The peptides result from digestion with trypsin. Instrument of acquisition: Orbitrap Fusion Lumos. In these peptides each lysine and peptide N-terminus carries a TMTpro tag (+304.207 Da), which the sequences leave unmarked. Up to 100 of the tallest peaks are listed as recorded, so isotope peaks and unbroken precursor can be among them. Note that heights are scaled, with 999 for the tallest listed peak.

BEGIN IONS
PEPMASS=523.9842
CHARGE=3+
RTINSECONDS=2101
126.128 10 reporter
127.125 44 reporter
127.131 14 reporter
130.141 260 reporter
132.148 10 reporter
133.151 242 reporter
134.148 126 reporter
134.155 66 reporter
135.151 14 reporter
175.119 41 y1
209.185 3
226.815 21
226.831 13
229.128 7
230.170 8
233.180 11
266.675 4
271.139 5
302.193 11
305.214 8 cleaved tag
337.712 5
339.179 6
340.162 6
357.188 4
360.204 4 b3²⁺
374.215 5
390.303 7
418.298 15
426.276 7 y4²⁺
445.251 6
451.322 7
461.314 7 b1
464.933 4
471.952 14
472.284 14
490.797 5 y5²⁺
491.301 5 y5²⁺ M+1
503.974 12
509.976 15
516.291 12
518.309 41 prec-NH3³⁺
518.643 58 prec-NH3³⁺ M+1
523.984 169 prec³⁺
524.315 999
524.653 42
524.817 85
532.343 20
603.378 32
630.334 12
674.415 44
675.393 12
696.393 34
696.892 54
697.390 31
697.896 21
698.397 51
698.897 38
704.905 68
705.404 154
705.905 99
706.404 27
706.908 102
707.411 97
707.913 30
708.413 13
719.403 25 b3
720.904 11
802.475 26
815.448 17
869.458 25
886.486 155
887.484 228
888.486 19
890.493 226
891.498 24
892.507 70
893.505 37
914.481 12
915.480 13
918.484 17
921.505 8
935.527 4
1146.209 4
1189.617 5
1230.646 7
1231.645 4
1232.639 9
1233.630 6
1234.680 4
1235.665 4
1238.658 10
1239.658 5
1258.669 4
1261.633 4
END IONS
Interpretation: REEMIKR (confidence 85%) / none of these (confidence 15%)
Cleavages seen: 4 of 6
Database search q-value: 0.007
Residues the ladder does not order: M4-K6